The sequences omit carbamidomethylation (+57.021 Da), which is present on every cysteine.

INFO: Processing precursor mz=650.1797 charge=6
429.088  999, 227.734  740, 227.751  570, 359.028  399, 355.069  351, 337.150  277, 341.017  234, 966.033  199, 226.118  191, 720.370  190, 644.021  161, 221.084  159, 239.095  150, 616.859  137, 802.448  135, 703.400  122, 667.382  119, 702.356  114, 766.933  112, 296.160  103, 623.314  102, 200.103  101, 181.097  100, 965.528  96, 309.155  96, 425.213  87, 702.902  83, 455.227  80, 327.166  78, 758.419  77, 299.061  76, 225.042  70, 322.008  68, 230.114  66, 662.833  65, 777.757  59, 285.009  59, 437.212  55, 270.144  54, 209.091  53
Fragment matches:
ion	m/z
y10++	616.859
y11++ +T	667.382
y12++ +A	702.902
y13++ +Q	766.933
y14++ +A	802.448
y17++ +PTQ	965.528
y17+++	644.021
b2 +QP	226.118
b4 +QA	425.213
b7 +PPT	720.370
y13-NH3++	758.419
b2-NH3	209.091
b3-NH3	337.150
b7-H2O	702.356
int TPA	270.144
int PPT	296.160
int TPQ-H2O	309.155
int TPQ	327.166
int TPQQ	455.227
int PQQTPA	623.314
y12++ isotope	703.400
y17++ isotope	966.033
Possible identities:
1) QPQAPPTPQQTPAPQTQGLPTQAQATPQHQQQLLLK 0.90
Modified residues: none
Monoisotopic mass: 3895.0340 Da
Mass error: +0.1 ppm
Order not fixed by the main ion series: Q1-P2, Q3-A4, P5-T7, P8-L19, P20-Q22, P27-K36

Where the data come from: Proteolysis was carried out with trypsin. Precursor fragmentation: HCD.